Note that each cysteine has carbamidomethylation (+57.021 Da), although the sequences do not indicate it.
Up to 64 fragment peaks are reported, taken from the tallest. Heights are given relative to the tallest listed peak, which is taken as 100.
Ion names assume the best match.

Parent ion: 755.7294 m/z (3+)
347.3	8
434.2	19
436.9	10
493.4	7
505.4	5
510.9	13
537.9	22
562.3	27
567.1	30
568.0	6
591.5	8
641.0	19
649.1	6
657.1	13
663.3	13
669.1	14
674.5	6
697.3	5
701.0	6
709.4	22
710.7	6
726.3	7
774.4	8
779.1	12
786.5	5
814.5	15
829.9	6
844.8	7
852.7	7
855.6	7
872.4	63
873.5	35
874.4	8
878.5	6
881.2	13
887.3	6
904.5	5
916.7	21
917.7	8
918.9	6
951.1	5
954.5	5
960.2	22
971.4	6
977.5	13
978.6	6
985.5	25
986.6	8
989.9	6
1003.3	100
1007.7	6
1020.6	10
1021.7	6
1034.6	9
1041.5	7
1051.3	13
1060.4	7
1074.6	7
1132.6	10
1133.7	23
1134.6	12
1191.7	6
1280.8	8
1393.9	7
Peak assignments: 347.3 y_3, 434.2 y_4, 562.3 y_6, 709.4 y_7, 872.4 y_8, 436.9 y_8++, 985.5 y_9, 493.4 y_9++, 1132.6 y_10, 726.3 y_13++, 954.5 y_17++, 1003.3 y_18++, 814.5 b_7, 977.5 b_8, 1034.6 b_9, 1133.7 b_10, 1280.8 b_11, 641.0 b_11++, 1393.9 b_12, 697.3 b_12++, 779.1 b_13++, 852.7 b_14++, 916.7 b_16++, 960.2 b_17++, 951.1 b_17-H2O++, 786.5 a_7, 567.1 y_10++ or b_10++, 881.2 y_16++ or b_15++, 1051.3 b_19-H2O++ or y_19-NH3++, 873.5 y_8 isotope, 978.6 b_8 isotope, 986.6 y_9 isotope, 1134.6 b_10 isotope
Likeliest peptide: FIPM[Oxidation]PVLYGVFLYM[Oxidation]GASSLK (99%)
Modifications: oxidation on M4 and oxidation on M14
Chemical formula: C109H165N21O27S2
Calculated mass: 2264.1625 Da
Share of listed intensity explained: 71%
Bond coverage: 12 of 19
Neutral mass: 2264.166 Da
Order not shown by the fragments: F1-I2, M4-L7, G15-A16, S18-K20

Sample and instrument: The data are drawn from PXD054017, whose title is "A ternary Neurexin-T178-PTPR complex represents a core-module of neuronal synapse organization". Organisms in this study: Mus musculus and Rattus norvegicus. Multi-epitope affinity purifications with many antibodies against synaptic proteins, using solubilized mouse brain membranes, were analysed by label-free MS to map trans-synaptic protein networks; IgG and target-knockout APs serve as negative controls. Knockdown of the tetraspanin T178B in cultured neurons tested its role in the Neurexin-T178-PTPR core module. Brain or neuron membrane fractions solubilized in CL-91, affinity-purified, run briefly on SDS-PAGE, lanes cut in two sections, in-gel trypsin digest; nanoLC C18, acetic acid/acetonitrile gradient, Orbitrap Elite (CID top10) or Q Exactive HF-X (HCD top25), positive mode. Sample details: material: brain membrane fraction; treatment: affinity purification with anti-TAFA2; method: Orbitrap Elite, CID top10. The protease here was trypsin. Precursors were fragmented using CID. Fragment tolerance: 0.5 m/z.